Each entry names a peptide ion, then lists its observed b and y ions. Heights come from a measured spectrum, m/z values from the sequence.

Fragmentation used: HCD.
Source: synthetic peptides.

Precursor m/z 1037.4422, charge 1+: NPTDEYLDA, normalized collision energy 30
205.082	4	y2
212.103	51	b2
313.151	17	b3
318.166	6	y3
428.178	45	b4
557.220	100	b5
720.284	60	b6
833.368	17	b7
923.399	11	y8
948.395	10	b8

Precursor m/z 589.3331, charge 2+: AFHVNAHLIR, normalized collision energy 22
175.119	10	y1
219.113	3	b2
288.203	5	y2
356.172	27	b3
401.287	7	y3
455.240	17	b4
480.280	100	y8++
538.346	6	y4
553.815	5	y9++
569.283	5	b5
609.383	9	y5
640.320	6	b6
723.426	33	y6
777.379	6	b7
822.494	23	y7
890.463	4	b8
959.553	5	y8
1003.547	7	b9

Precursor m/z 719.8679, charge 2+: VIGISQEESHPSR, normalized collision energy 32
175.119	5	y1
213.160	30	b2
262.151	3	y2
270.181	57	b3
359.204	54	y3
383.265	4	b4
470.297	2	b5
496.263	12	y4
528.739	24	y9++
583.295	19	y5
585.281	7	y10++
613.792	39	y11++
670.334	18	y12++
712.337	21	y6
727.398	1	b7
841.380	26	y7
856.441	1	b8
943.473	1	b9
969.438	20	y8
1056.470	100	y9
1080.532	5	b10
1169.555	7	y10
1226.576	66	y11
1339.660	2	y12

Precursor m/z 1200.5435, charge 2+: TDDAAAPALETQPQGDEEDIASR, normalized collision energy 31
175.119	5	y1
217.082	3	b2
262.151	7	y2
332.109	15	b3
333.188	14	y3
403.146	14	b4
446.272	23	y4
474.183	21	b5
545.220	16	b6
561.299	8	y5
608.776	2	y11++
642.273	2	b7
690.342	5	y6
713.310	5	b8
819.384	16	y7
826.394	5	b9
844.392	1	y15++
928.437	18	y17++
934.411	3	y8
955.437	5	b10
963.956	4	y18++
991.433	11	y9
1056.484	1	b11
1119.491	3	y10
1184.543	2	b12
1216.544	100	y11
1344.603	8	y12
1445.650	21	y13
1574.693	15	y14
1687.777	6	y15
1758.814	3	y16
1855.867	30	y17
1926.904	3	y18

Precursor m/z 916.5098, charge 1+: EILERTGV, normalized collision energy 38
243.134	100	b2
276.155	8	y3
356.218	17	b3
432.257	28	y4
485.261	6	b4
561.299	5	y5
641.362	27	b5
674.383	7	y6
787.467	17	y7
799.431	20	b7

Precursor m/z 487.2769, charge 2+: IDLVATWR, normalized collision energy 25
175.119	2	y1
229.118	40	b2
342.202	36	b3
361.198	4	y2
373.221	6	y6++
441.271	6	b4
462.246	17	y3
533.283	100	y4
632.352	56	y5
745.436	55	y6
860.462	40	y7

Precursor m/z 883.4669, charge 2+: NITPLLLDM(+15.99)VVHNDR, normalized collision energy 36
175.119	44	y1
228.134	100	b2
329.182	48	b3
404.189	21	y3
539.319	7	b5
541.248	60	y4
614.311	8	y10++
640.316	37	y5
652.403	10	b6
719.380	11	y12++
739.385	23	y6
886.420	21	y7
1001.447	27	y8
1114.531	36	y9
1227.615	14	y10
1437.752	31	y12

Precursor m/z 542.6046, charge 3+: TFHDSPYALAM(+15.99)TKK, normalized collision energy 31
147.113	15	y1
249.123	7	b2
275.208	11	y2
294.624	2	b5++
297.668	15	y5++
343.151	42	b6++
354.210	35	y6++
376.255	15	y3
386.182	16	b3
389.728	14	y7++
424.682	8	b7++
501.209	12	b4
516.743	2	b9++
519.786	11	y9++
523.291	27	y4
563.302	5	y10++
588.241	52	b5
594.328	100	y5
620.816	11	y11++
685.294	22	b6
689.345	49	y12++
707.412	72	y6
762.879	2	y13++
778.449	63	y7
848.357	45	b7
919.394	54	b8
941.512	7	y8
1032.479	2	b9
1038.565	3	y9
1125.597	2	y10

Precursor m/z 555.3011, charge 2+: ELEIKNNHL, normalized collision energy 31
243.134	44	b2
269.161	35	y2
369.716	17	y6++
372.177	30	b3
489.754	40	b8++
490.780	42	y8++
497.247	41	y4
625.342	100	y5
738.426	63	y6
867.468	47	y7

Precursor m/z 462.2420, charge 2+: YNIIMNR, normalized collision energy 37
175.119	40	y1
278.114	80	b2
289.162	17	y2
391.198	4	b3
420.202	89	y3
533.286	100	y4
646.370	68	y5
760.413	39	y6

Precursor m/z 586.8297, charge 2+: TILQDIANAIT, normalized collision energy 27
120.066	44	y1
215.139	25	b2
233.150	16	y2
456.282	7	b4
571.309	11	b5
684.393	13	b6
755.430	17	b7
869.473	35	b8
940.510	100	b9
1053.594	20	b10

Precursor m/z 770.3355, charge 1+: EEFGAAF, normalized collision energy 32
166.086	26	y1
237.123	48	y2
259.092	100	b2
365.182	11	y4
406.161	12	b3
463.182	19	b4
512.250	15	y5
534.219	26	b5

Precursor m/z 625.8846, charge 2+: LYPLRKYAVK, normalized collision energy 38
147.113	74	y1
246.181	12	y2
277.155	7	b2
317.218	4	y3
480.282	4	y4
487.811	34	y8++
569.343	11	y9++
643.393	4	b5
764.478	4	y6
771.488	5	b6
877.562	5	y7
974.615	100	y8
1005.588	11	b8
1104.656	4	b9
1137.678	5	y9

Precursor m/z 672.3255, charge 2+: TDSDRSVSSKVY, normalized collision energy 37
182.081	40	y1
217.082	31	b2
281.150	25	y2
304.114	3	b3
409.245	6	y3
424.691	2	b8++
532.254	6	b10++
575.242	16	b5
581.789	89	b11++
662.274	21	b6
761.342	45	b7
848.374	66	b8
935.406	95	b9
1063.501	100	b10
1242.596	2	y11